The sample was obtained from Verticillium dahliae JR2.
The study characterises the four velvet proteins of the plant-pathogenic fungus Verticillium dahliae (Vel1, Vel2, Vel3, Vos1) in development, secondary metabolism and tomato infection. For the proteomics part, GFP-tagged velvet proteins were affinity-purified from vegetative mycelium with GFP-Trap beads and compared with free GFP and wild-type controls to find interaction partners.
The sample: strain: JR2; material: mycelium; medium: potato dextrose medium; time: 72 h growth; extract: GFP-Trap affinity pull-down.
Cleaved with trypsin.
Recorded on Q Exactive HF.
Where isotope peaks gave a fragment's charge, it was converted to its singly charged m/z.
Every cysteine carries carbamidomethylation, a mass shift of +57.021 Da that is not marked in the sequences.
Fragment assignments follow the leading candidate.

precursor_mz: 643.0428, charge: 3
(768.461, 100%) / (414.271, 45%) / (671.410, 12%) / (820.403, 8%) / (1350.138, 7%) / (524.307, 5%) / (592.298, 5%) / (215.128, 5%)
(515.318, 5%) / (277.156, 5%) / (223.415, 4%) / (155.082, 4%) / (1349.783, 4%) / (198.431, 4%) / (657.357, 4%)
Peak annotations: 414.271 [y4] | 515.318 [y5] | 671.410 [y7] | 768.461 [y8] | 277.156 [b2] | 592.298 [b5] | 820.403 [b7] | 155.082 [internal PG]
Peptide: YIDSIIDLLLPGVTPGIK, 90%
Modifications: none | Elemental formula: C91H151N19O26 | Theoretical neutral mass: 1926.1078 Da | Matched intensity: 85% | Bonds covered: 7 of 17 | Precursor neutral mass: 1926.107 Da